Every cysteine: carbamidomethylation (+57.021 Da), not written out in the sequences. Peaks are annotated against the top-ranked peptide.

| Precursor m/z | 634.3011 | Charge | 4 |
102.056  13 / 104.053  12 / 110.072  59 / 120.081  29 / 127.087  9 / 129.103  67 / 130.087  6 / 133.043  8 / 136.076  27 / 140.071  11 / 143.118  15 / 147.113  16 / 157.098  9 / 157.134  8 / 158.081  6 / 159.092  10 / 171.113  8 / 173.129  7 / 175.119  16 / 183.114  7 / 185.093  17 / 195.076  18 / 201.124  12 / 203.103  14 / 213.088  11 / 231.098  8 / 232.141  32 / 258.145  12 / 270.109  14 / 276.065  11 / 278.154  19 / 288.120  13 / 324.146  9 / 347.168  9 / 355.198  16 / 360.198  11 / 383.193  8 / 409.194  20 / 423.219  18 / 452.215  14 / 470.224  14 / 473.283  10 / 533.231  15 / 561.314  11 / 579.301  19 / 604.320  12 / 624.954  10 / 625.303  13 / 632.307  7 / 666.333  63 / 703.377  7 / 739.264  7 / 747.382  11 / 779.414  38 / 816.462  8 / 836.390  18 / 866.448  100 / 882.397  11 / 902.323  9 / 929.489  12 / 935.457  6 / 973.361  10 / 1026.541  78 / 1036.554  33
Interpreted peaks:
- y1, 175.119
- y2, 232.141
- y3, 360.198
- y4, 473.283
- y5, 604.320
- y8, 929.489
- y9, 1026.541
- b7, 739.264
- b8, 902.323
- b9, 973.361
- y11-H2O^2, 666.333
- immonium E, 102.056
- immonium M, 104.053
- immonium H, 110.072
- immonium Y, 136.076
- immonium W, 159.092
Best candidate: GDNEHADYALVWHPPVEMLQGR
ID confidence: highly likely, 90%
Other contenders: n/a
Modifications: none
Molecular formula: C112H164N32O34S
Theoretical neutral mass: 2533.1808 Da
Share of listed intensity explained: 33%
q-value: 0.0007
Species: Enterobacter cloacae

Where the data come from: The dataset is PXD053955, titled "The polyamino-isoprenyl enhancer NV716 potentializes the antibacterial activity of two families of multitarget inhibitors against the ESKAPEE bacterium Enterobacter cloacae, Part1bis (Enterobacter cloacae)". Sampled organism(s): Enterobacter cloacae. The sample: strain: ATCC 23355; material: cell lysate; extract: streptavidin enrichment of click-labelled proteins. Peptides were produced with trypsin as the protease. Note that the instrument was Q Exactive Plus. The peak lists were processed by MaxQuant, which moves fragments of known charge to their 1+ m/z.